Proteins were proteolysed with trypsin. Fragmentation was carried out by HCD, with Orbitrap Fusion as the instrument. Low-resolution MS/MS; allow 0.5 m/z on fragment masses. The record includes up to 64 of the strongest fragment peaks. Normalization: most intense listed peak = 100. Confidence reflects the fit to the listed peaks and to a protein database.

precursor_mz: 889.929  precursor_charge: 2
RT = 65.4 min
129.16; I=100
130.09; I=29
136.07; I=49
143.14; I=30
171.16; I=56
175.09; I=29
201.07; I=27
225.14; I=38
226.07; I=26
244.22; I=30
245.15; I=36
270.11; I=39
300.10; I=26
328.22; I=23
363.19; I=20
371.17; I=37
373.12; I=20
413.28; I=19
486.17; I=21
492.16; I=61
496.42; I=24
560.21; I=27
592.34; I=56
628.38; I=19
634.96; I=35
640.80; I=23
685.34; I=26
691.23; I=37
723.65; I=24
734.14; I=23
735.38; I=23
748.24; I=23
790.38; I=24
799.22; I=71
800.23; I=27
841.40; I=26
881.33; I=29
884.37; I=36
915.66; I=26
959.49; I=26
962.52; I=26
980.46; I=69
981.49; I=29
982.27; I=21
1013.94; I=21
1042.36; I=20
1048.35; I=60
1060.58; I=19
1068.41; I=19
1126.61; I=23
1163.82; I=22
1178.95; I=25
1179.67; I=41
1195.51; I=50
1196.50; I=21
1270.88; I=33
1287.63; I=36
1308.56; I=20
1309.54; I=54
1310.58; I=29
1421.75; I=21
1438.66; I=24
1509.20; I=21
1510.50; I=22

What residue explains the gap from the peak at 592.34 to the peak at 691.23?
Peak-to-peak difference 98.89; matches valine (V), residue mass 99.07.

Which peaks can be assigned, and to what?
* 363.19 = y3
* 592.34 = y5
* 691.23 = y6
* 1048.35 = y9
* 1195.51 = y10
* 1309.54 = y11
* 1438.66 = y12
* 171.16 = b2
* 270.11 = b3
* 143.14 = a2
* 1196.50 = y10 isotope
* 1310.58 = y11 isotope

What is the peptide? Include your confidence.
VAVAENFDELVNDESK (prob. 0.99)

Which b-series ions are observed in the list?
b2 and b3.

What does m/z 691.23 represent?
The ion y6 gives the peak at m/z 691.23; it corresponds to the last 6 residues (VNDESK), charge 1+.

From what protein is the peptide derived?
Protein disulfide-isomerase (pdia3.S, Q7ZWU3), residues 377 to 392.